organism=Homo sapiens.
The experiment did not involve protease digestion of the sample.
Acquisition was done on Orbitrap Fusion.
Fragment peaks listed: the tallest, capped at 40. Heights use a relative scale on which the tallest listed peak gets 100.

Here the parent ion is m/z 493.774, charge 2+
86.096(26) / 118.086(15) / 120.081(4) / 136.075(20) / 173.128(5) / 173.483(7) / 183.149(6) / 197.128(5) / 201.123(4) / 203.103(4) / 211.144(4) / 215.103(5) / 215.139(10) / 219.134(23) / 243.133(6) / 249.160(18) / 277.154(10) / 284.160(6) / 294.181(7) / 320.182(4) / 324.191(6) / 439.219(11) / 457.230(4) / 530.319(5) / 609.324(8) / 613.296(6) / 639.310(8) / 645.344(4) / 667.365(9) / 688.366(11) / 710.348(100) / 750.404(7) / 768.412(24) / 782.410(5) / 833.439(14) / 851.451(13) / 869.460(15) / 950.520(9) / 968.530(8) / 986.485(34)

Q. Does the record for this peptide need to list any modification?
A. No reportable modification.

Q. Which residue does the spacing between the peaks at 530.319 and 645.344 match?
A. Spacing 115.025 -> aspartate (D), residue mass 115.027.

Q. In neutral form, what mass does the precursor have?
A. By the relation M = (m/z − 1.00728) × 2, M is 985.533 Da.

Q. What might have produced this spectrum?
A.
  ELVDPLTTV 0.99

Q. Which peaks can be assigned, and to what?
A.
| m/z | ion |
|---|---|
| 118.086 | y1 |
| 219.134 | y2 |
| 320.182 | y3 |
| 530.319 | y5 |
| 645.344 | y6 |
| 243.133 | b2 |
| 457.230 | b4 |
| 667.365 | b6 |
| 768.412 | b7 |
| 869.460 | b8 |
| 201.123 | y2-H2O |
| 324.191 | b3-H2O |
| 439.219 | b4-H2O |
| 750.404 | b7-H2O |
| 851.451 | b8-H2O |
| 215.139 | a2 |
| 86.096 | L/I immonium |

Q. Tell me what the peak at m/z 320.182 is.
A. Ion: y3. m/z: 320.182. Corresponds to the last 3 residues (TTV), charge 1+.

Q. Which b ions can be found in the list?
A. b2, b4, b6, b7 and b8.

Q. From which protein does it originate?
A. Cytochrome b-c1 complex subunit 6-like, mitochondrial (UQCRHL, A0A096LP55), residues 25 to 33; the same sequence is also encoded elsewhere (other genes: 1).

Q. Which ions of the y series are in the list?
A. y1, y2, y3, y5 and y6.